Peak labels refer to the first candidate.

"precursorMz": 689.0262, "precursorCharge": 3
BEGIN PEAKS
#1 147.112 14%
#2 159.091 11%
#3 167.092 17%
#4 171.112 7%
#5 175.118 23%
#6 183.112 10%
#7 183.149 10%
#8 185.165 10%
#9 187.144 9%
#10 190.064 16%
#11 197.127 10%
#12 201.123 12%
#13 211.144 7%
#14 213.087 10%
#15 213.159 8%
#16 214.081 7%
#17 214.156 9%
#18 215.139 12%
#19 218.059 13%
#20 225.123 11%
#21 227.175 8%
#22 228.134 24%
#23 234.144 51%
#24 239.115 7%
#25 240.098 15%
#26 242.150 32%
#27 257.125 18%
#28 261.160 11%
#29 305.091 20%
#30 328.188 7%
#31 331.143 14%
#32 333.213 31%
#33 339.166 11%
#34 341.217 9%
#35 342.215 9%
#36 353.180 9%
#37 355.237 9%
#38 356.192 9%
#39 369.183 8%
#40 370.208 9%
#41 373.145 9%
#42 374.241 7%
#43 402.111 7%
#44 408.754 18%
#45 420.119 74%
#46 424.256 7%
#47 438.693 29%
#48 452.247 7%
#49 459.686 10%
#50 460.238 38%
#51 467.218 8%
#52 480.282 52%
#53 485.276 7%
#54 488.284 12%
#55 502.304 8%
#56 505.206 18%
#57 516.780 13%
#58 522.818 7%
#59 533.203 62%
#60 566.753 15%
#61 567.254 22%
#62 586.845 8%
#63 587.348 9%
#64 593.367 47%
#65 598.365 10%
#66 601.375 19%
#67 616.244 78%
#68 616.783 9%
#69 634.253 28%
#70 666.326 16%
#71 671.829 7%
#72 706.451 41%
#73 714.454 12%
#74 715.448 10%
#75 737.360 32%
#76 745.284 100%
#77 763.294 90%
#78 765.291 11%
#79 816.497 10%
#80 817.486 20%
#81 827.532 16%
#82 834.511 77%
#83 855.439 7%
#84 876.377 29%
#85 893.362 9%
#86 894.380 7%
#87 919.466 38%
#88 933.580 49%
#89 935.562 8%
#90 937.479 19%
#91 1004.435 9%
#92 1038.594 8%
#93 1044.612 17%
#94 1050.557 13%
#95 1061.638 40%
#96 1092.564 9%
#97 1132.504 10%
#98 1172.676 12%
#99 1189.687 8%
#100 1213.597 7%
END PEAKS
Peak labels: y1 +K (147.112), y2 +S (234.144), y3 +V (333.213), y4 +F (480.282), y5 +L (593.367), y6 +I (706.451), y7 +Q (834.511), y8 +V (933.580), y9 +Q (1061.638), y10 +Q (1189.687), b1 +(cam)-C(cam) (218.059), b2 +S (305.091), b3 +D (420.119), b4 +L (533.203), b5 +T (634.253), b6 +E (763.294), b7 +L (876.377), b8 +Q (1004.435), b9 +Q (1132.504), y7-18 (816.497), y7-17 (817.486), y7-18^2 (408.754), y9-17 (1044.612), y10-17 (1172.676), y10-17^2 (586.845), b3-18 (402.111), b5-18 (616.244), b6-18 (745.284), a1 (190.064), a4 (505.206), int(LT-28) (187.144), int(LT-18) (197.127), int(LQ-28) (214.156), int(LT) (215.139), int(IL) (227.175), int(QV) (228.134), int(LQ) (242.150), int(QQ) (257.125), int(LF) (261.160), int(VQI) (341.217), int(QIL) (355.237), int(QQV) (356.192), int(LQQ) (370.208), int(ILF) (374.241), int(QILF) (502.304), y10-17^2 M+1 (587.348)
Sequence: (cam)-C(cam)SDLTELQQVQILFVSK (confidence 0.90)
Modifications: carbamidomethylation on the N-terminus and carbamidomethylation on C1
Molecular formula: C90H149N23O30S
Calculated mass: 2064.0561 Da
Error: +0.3 ppm
Intensity explained: 65%
Cleavages seen: 16 of 16
Order taken from the database: none

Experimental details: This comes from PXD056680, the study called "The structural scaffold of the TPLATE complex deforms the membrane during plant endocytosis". Sample: Arabidopsis thaliana. Protease for the digest: trypsin.